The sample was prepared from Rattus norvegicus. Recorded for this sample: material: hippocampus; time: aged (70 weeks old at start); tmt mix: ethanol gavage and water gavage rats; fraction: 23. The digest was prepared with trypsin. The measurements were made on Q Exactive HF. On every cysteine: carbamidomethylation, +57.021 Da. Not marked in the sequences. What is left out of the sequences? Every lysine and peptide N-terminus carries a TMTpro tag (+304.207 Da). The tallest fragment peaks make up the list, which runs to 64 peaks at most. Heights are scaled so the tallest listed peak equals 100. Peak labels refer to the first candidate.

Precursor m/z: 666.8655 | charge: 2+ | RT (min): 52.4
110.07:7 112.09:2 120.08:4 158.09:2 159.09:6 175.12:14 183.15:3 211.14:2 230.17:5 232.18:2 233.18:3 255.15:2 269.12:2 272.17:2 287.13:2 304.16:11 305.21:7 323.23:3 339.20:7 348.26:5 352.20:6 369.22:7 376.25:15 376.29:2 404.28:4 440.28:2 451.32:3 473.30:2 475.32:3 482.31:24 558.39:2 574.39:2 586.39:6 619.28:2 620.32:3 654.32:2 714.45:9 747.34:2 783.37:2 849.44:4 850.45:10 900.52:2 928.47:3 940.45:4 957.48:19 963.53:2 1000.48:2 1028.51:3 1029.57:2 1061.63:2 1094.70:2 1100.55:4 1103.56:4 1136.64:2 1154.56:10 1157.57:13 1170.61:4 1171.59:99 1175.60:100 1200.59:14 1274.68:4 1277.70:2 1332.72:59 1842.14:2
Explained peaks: 175.12: y(1)+, 304.16: y(2)+, 619.28: y(4)+, 747.34: y(5)+, 957.48: y(7)+, 376.25: b(1)+, 473.30: b(2)+, 586.39: b(3)+, 714.45: b(4)+, 900.52: b(5)+, 1029.57: b(6)+, 158.09: y(1)-NH3+, 287.13: y(2)-NH3+, 940.45: y(7)-NH3+, 348.26: a(1)+, 558.39: a(3)+, 1332.72: precursor+, 112.09: immonium R-NH3, 159.09: immonium W, 305.21: intact tag
Ranking:
#1 APIQWEER, 0.99
PTMs: only the fixed ones; Theoretical neutral mass: 1331.7158 Da; Explained intensity: 31%; Backbone bonds with an ion: 7 of 7; Observed mass: 1331.716 Da; Order not fixed by the main ion series: none